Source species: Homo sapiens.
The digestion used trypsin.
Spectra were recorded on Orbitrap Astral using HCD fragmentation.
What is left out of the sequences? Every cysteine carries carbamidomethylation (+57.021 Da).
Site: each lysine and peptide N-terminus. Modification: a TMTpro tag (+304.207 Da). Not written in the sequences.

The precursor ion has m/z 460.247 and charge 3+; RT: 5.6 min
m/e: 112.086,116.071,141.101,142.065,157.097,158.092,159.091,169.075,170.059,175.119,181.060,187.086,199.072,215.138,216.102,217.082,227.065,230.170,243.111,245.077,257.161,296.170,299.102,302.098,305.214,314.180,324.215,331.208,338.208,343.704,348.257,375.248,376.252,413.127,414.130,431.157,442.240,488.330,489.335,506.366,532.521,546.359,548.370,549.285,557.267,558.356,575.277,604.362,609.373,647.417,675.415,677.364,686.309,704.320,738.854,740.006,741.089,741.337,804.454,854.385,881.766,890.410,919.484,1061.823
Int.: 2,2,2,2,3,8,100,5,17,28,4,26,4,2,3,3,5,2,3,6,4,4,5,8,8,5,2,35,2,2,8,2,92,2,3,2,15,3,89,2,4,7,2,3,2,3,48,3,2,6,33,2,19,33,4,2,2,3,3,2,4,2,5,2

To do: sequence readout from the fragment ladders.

Charge 3+ and m/z 460.247 put the neutral mass of the precursor at 1377.719 Da.

y series | from C-terminus | start H2O + H+ (19.018):
y1 175.119: +156.101 = R
y ion 331.208: +156.089 = possibly R, or G + V
y ion 575.277: +244.069 = possibly D + E, or M(+15.99) + P
y ion 704.320: +129.043 = E
From the last y ion to the whole peptide (MH+): 674.41 = residues not identified by this step

Starting from a proton (1.007), the b series reads from the N-terminus:
b1 376.252: +375.245 = A with the terminal +304.21
b2 489.335: +113.083 = L/I
b3 675.415: +186.080 = W
b4 804.454: +129.039 = E
b5 919.484: +115.030 = D

Joining the ladders at b 919.484 and y 331.208: 129.04 = E

Combined: ALWEDE(156.089 Da)R. These steps give only the mass of each gap. L stands for leucine or isoleucine, which have the same mass.

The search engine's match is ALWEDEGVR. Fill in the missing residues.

156.089: GV, 156.090 by calculation
The whole peptide comes to 1377.721 Da, against 1377.719 measured.

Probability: 99%
Peaks accounted for:
112.086  imm. R-NH3
157.097  internal-GV
158.092  y1-NH3
159.091  imm. W
175.119  y1
217.082  internal-ED-CO
227.065  internal-ED-H2O
245.077  internal-ED
257.161  y2-NH3
302.098  internal-DEG
305.214  cleaved tag
314.180  y3-NH3
331.208  y3
348.257  a1
376.252  b1
431.157  internal-WED
442.240  y4-H2O
489.335  b2
557.267  y5-H2O
575.277  y5
647.417  a3
675.415  b3
686.309  y6-H2O
704.320  y6
804.454  b4
919.484  b5